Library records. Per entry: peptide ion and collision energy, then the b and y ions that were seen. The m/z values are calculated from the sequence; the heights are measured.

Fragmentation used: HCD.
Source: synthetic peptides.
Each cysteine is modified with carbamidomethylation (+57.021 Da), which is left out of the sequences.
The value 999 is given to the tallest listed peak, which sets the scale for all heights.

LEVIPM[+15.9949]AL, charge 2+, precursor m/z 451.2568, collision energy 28
x=132.102 y=999 "y1"
x=203.139 y=165 "y2"
x=243.134 y=331 "b2"
x=342.202 y=262 "b3"
x=447.227 y=564 "y4"
x=455.286 y=159 "b4"
x=552.339 y=130 "b5"

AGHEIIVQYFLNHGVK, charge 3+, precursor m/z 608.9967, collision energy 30
x=129.066 y=74 "b2"
x=147.113 y=389 "y1"
x=198.087 y=94 "b4(2+)"
x=266.125 y=234 "b3"
x=303.203 y=141 "y3"
x=311.171 y=127 "b6(2+)"
x=334.198 y=91 "y6(2+)"
x=360.706 y=90 "b7(2+)"
x=395.167 y=284 "b4"
x=407.732 y=169 "y7(2+)"
x=424.735 y=175 "b8(2+)"
x=440.262 y=235 "y4"
x=489.264 y=227 "y8(2+)"
x=506.267 y=86 "b9(2+)"
x=508.251 y=687 "b5"
x=553.293 y=67 "y9(2+)"
x=554.305 y=431 "y5"
x=602.827 y=73 "y10(2+)"
x=621.336 y=999 "b6"
x=636.343 y=71 "b11(2+)"
x=667.389 y=589 "y6"
x=720.404 y=559 "b7"
x=780.433 y=140 "y13(2+)"
x=814.457 y=683 "y7"
x=848.462 y=368 "b8"
x=977.520 y=603 "y8"
x=1011.526 y=112 "b9"
x=1105.579 y=176 "y9"

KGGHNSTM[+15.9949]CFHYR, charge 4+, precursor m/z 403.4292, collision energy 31
x=175.119 y=383 "y1"
x=190.606 y=101 "b4(2+)"
x=238.124 y=242 "y3(2+)"
x=247.627 y=50 "b5(2+)"
x=291.143 y=45 "b6(2+)"
x=311.658 y=102 "y4(2+)"
x=338.182 y=788 "y2"
x=380.204 y=223 "b4"
x=391.674 y=185 "y5(2+)"
x=415.185 y=35 "b8(2+)"
x=456.857 y=123 "y10(3+)"
x=465.191 y=184 "y6(2+)"
x=475.241 y=999 "y3"
x=475.864 y=29 "y11(3+)"
x=494.872 y=216 "y12(3+)"
x=495.200 y=118 "b9(2+)"
x=559.231 y=129 "y8(2+)"
x=616.253 y=52 "y9(2+)"
x=622.310 y=473 "y4"
x=637.264 y=30 "b11(2+)"
x=782.340 y=508 "y5"
x=929.376 y=44 "y6"

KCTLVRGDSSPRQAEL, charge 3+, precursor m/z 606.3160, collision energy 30
x=132.102 y=38 "y1"
x=261.145 y=3 "y2"
x=289.133 y=58 "b2"
x=357.201 y=7 "y6(2+)"
x=379.721 y=15 "b6(2+)"
x=390.181 y=6 "b3"
x=465.745 y=76 "b8(2+)"
x=503.265 y=5 "b4"
x=509.261 y=6 "b9(2+)"
x=552.777 y=17 "b10(2+)"
x=601.303 y=292 "b11(2+)"
x=602.333 y=6 "b5"
x=608.307 y=24 "y11(2+)"
x=657.842 y=42 "y12(2+)"
x=679.354 y=9 "b12(2+)"
x=713.394 y=29 "y6"
x=714.384 y=84 "y13(2+)"
x=743.383 y=8 "b13(2+)"
x=764.908 y=515 "y14(2+)"
x=778.902 y=17 "b14(2+)"
x=800.426 y=14 "y7"
x=843.423 y=44 "b15(2+)"
x=844.923 y=999 "y15(2+)"
x=887.458 y=69 "y8"
x=930.483 y=4 "b8"
x=1059.506 y=15 "y10"

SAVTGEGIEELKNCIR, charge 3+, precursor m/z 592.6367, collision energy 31
x=159.076 y=337 "b2"
x=175.119 y=120 "y1"
x=258.145 y=156 "b3"
x=288.203 y=27 "y2"
x=359.193 y=55 "b4"
x=448.234 y=37 "y3"
x=531.274 y=73 "y8(2+)"
x=562.277 y=109 "y4"
x=587.816 y=36 "y9(2+)"
x=616.327 y=171 "y10(2+)"
x=680.848 y=81 "y11(2+)"
x=690.372 y=87 "y5"
x=709.359 y=616 "y12(2+)"
x=759.883 y=999 "y13(2+)"
x=803.456 y=65 "y6"
x=809.417 y=315 "y14(2+)"
x=932.498 y=75 "y7"
x=1061.541 y=98 "y8"

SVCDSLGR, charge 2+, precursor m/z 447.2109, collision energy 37
x=175.119 y=280 "y1"
x=187.108 y=183 "b2"
x=232.140 y=193 "y2"
x=345.224 y=108 "y3"
x=354.161 y=37 "y6(2+)"
x=432.257 y=842 "y4"
x=547.283 y=386 "y5"
x=707.314 y=999 "y6"
x=806.383 y=17 "y7"

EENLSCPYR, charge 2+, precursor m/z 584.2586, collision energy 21
x=175.119 y=68 "y1"
x=259.092 y=123 "b2"
x=298.136 y=2 "y4(2+)"
x=338.182 y=22 "y2"
x=341.652 y=6 "y5(2+)"
x=373.135 y=125 "b3"
x=398.195 y=20 "y6(2+)"
x=435.235 y=524 "y3"
x=455.216 y=76 "y7(2+)"
x=486.219 y=90 "b4"
x=519.737 y=12 "y8(2+)"
x=573.251 y=45 "b5"
x=595.266 y=456 "y4"
x=682.298 y=999 "y5"
x=733.282 y=22 "b6"
x=795.382 y=127 "y6"
x=909.425 y=214 "y7"
x=993.398 y=6 "b8"
x=1038.467 y=5 "y8"

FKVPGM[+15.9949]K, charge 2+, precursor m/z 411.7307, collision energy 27
x=147.113 y=32 "y1"
x=224.615 y=5 "y4(2+)"
x=274.149 y=5 "y5(2+)"
x=276.171 y=478 "b2"
x=294.148 y=41 "y2"
x=338.197 y=153 "y6(2+)"
x=351.170 y=65 "y3"
x=375.239 y=391 "b3"
x=448.222 y=999 "y4"
x=472.292 y=4 "b4"
x=547.291 y=757 "y5"
x=675.386 y=71 "y6"

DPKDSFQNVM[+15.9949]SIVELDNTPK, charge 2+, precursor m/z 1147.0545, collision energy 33
x=147.113 y=58 "y1"
x=244.166 y=999 "y2"
x=341.182 y=345 "b3"
x=345.213 y=237 "y3"
x=456.209 y=118 "b4"
x=459.256 y=506 "y4"
x=574.283 y=395 "y5"
x=687.367 y=299 "y6"
x=816.410 y=373 "y7"
x=818.368 y=246 "b7"
x=915.478 y=310 "y8"
x=1089.541 y=517 "y19(2+)"
x=1115.594 y=582 "y10"
x=1262.630 y=227 "y11"

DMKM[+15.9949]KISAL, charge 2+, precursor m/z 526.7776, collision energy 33
x=132.102 y=784 "y1"
x=203.139 y=568 "y2"
x=247.075 y=204 "b2"
x=290.171 y=215 "y3"
x=325.654 y=24 "b5(2+)"
x=375.170 y=169 "b3"
x=382.196 y=79 "b6(2+)"
x=403.255 y=50 "y4"
x=403.744 y=772 "y7(2+)"
x=425.712 y=128 "b7(2+)"
x=461.230 y=259 "b8(2+)"
x=469.264 y=999 "y8(2+)"
x=522.205 y=180 "b4"
x=531.350 y=321 "y5"
x=650.300 y=230 "b5"
x=678.385 y=579 "y6"
x=763.384 y=286 "b6"
x=806.480 y=523 "y7"
x=850.416 y=146 "b7"
x=921.453 y=96 "b8"

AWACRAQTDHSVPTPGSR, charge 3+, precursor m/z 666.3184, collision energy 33
x=175.119 y=77 "y1"
x=208.616 y=10 "y4(2+)"
x=258.124 y=112 "b2"
x=307.666 y=34 "y6(2+)"
x=329.161 y=10 "b3"
x=416.225 y=157 "y4"
x=422.698 y=8 "b7(2+)"
x=469.246 y=32 "y9(2+)"
x=517.273 y=48 "y5"
x=530.735 y=10 "b9(2+)"
x=599.265 y=238 "b10(2+)"
x=614.326 y=999 "y6"
x=641.313 y=8 "y12(2+)"
x=642.781 y=240 "b11(2+)"
x=645.293 y=21 "b5"
x=692.315 y=34 "b12(2+)"
x=713.394 y=160 "y7"
x=716.330 y=20 "b6"
x=754.882 y=8 "y14(2+)"
x=800.426 y=218 "y8"
x=834.897 y=23 "y15(2+)"
x=844.388 y=40 "b7"
x=870.416 y=121 "y16(2+)"
x=937.485 y=53 "y9"
x=945.436 y=28 "b8"
x=963.455 y=25 "y17(2+)"
x=1052.512 y=7 "y10"
x=1060.463 y=309 "b9"
x=1153.560 y=10 "y11"

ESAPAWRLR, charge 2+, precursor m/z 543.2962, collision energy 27
x=175.119 y=879 "y1"
x=217.082 y=96 "b2"
x=288.119 y=51 "b3"
x=288.203 y=138 "y2"
x=399.740 y=571 "y6(2+)"
x=435.259 y=169 "y7(2+)"
x=478.775 y=999 "y8(2+)"
x=798.473 y=150 "y6"
x=911.473 y=220 "b8"

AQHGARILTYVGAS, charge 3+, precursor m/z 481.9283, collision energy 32
x=106.050 y=907 "y1"
x=177.087 y=178 "y2"
x=200.103 y=141 "b2"
x=234.108 y=25 "y3"
x=311.164 y=65 "b6(2+)"
x=337.162 y=149 "b3"
x=367.706 y=86 "b7(2+)"
x=394.183 y=18 "b4"
x=424.248 y=184 "b8(2+)"
x=474.772 y=999 "b9(2+)"
x=525.801 y=22 "y10(2+)"
x=556.304 y=833 "b10(2+)"
x=605.838 y=178 "b11(2+)"
x=621.322 y=38 "b6"
x=634.349 y=465 "b12(2+)"
x=669.867 y=23 "b13(2+)"
x=734.406 y=30 "b7"
x=847.490 y=65 "b8"
x=948.537 y=218 "b9"
x=1111.601 y=265 "b10"
x=1267.691 y=50 "b12"